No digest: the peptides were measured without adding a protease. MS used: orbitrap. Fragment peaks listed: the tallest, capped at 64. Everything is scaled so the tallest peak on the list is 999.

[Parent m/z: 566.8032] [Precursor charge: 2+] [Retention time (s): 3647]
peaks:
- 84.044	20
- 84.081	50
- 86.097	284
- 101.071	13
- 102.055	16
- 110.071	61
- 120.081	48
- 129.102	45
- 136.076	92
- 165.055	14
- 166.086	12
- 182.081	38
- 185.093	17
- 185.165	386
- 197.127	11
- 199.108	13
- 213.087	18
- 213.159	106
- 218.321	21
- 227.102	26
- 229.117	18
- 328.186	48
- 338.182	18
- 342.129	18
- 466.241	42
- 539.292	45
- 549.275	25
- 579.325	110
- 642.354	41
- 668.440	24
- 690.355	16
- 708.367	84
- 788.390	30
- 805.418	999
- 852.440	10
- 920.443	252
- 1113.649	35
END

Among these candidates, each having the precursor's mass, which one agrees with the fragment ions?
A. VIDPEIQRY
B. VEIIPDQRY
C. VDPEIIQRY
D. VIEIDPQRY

Answer A: VIDPEIQRY. How many b and y ions does each candidate match? 9 for A, 4 for B, 4 for C and 5 for D.

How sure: almost certain, 99%
Peak assignments:
immonium E-H2O: 84.044
immonium L/I: 86.097
immonium Q: 101.071
immonium E: 102.055
immonium Y: 136.076
y1: 182.081
int DP-CO: 185.093
a2: 185.165
int PE-CO: 199.108
int DP: 213.087
b2: 213.159
int PE: 227.102
int ID: 229.117
b3: 328.186
y2: 338.182
int DPE: 342.129
y3: 466.241
y4: 579.325
y5-H2O: 690.355
y5: 708.367
y6-NH3: 788.390
y6: 805.418
y7: 920.443